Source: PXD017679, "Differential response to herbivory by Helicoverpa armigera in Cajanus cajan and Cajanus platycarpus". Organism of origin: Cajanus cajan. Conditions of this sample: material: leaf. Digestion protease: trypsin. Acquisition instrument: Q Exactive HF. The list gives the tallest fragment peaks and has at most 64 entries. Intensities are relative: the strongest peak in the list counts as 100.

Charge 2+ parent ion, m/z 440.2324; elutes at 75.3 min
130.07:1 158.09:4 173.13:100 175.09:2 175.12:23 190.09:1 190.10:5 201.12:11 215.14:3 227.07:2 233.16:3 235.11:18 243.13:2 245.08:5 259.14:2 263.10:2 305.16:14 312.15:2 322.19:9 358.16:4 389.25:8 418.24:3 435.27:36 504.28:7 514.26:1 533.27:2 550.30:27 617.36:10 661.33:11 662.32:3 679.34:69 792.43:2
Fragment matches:
y1 +R 175.12
y2 +F 322.19
y3 +I 435.27
y4 +D 550.30
y5 +E 679.34
y6 +L 792.43
b2 +SL 201.12
y1-NH3 158.09
y2-NH3 305.16
y3-NH3 418.24
y4-NH3 533.27
y5-H2O 661.33
y5-NH3 662.32
b3-H2O 312.15
a2 173.13
int LE-CO 215.14
int ED-H2O 227.07
int LE 243.13
int ED 245.08
int LED 358.16
Candidate peptides:
* SLEDIFR (prob. 99%)
PTMs: none
Chemical formula: C39H62N10O13
Monoisotopic mass: 878.4498 Da
Backbone bonds with an ion: 6 of 6
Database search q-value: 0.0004
Protein: H(+)-transporting two-sector ATPase (KK1_048130, A0A151UEJ2)
Location: 62-68
Organism: Cajanus cajan
Measured neutral mass: 878.450 Da
Order taken from the database: none